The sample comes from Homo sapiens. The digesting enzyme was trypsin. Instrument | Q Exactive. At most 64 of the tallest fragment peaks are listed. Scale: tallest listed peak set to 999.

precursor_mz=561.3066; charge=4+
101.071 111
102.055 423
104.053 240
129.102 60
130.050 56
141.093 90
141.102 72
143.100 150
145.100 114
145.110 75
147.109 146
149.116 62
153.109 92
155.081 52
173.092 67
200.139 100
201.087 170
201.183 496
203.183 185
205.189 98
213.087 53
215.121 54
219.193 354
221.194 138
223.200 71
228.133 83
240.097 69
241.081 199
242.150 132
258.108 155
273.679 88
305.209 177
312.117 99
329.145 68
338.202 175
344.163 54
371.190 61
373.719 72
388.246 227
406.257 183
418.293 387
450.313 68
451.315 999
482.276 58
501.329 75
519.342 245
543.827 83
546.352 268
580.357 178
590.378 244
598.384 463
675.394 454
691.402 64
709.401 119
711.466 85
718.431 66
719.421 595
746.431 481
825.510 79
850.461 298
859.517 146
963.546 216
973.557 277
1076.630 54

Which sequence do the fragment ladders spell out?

The uncharged mass of the precursor at m/z 561.3066 (4+) is 2241.197 Da.

y ladder, read from the C-terminal end, beginning with water plus a proton (19.018):
y1 451.315: +432.297 = K(+304.21)
y2 580.357: +129.042 = E
y3 709.401: +129.044 = E
Taking the last y ion from MH+ leaves 1532.80 = a stretch that the mass alone does not identify

Take a proton (1.007) as the start and read the b series from the N-terminus:
b1 406.257: +405.250 = T with the terminal +304.21
b2 519.342: +113.085 = L/I
b3 590.378: +71.036 = A
b4 719.421: +129.043 = E
b5 850.461: +131.040 = M
b6 963.546: +113.085 = L/I
b7 1076.630: +113.084 = L/I

b 1076.630 plus y 709.401 differs from the neutral mass plus two protons by 457.18 = a stretch that the mass alone does not identify

Partial sequence: (itraq8)-TLAEMLL<gap 457.18>EEK(itraq8). Each L may be isoleucine.

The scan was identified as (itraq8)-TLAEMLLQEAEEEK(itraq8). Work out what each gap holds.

457.18 Da is QEAE, whose residues add up to 457.181.
Its calculated mass is 2241.202 Da, and the precursor gives 2241.197.

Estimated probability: 99%
Marked peaks: 451.315 y1, 580.357 y2, 709.401 y3, 406.257 b1, 519.342 b2, 590.378 b3, 719.421 b4, 850.461 b5, 963.546 b6, 1076.630 b7, 501.329 b2-H2O, 329.145 internal QEA, 371.190 internal LQE, 101.071 imm Q, 102.055 imm E, 104.053 imm M, 305.209 cleaved tag